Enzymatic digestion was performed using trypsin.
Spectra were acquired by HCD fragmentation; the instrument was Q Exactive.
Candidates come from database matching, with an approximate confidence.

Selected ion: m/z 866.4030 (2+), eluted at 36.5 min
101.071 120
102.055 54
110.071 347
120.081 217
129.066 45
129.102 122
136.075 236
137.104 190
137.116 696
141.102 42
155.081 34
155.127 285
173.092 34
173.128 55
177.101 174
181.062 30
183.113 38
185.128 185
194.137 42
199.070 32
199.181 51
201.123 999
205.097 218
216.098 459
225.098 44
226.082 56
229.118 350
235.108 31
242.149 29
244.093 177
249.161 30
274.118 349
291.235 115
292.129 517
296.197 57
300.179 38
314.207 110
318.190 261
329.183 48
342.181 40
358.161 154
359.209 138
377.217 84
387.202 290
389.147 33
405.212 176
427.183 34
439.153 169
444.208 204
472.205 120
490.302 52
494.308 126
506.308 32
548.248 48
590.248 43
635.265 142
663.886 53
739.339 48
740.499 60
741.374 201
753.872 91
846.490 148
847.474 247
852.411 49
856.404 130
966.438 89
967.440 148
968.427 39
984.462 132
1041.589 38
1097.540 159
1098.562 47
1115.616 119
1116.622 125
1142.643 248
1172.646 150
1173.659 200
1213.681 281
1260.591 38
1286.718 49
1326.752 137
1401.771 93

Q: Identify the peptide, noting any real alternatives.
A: DIENYIQDGK(+8)DDYK(+8) (0.99)

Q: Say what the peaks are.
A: imm Q at 101.071, imm E at 102.055, imm Y at 136.075, y1-H2O at 137.116, y1 at 155.127, a2 at 201.123, b2 at 229.118, y2-H2O at 300.179, y2 at 318.190, b3 at 358.161, internal YIQ at 405.212, a4 at 444.208, b4 at 472.205, y4 at 548.248, b5 at 635.265, y6 at 741.374, y7 at 856.404, y8-H2O at 966.438, y8-NH3 at 967.440, y8 at 984.462, y9 at 1097.540, y10 at 1260.591

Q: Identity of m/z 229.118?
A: That's b2 at m/z 229.118, in other words the first 2 residues (DI), charge 1+.

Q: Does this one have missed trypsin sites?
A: It has none.

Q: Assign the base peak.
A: Peak at m/z 201.123, assigned a2: the first 2 residues (DI), charge 1+, minus CO.

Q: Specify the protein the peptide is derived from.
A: DNA repair protein RAD50 (RAD50, Q92878), residues 960 to 973.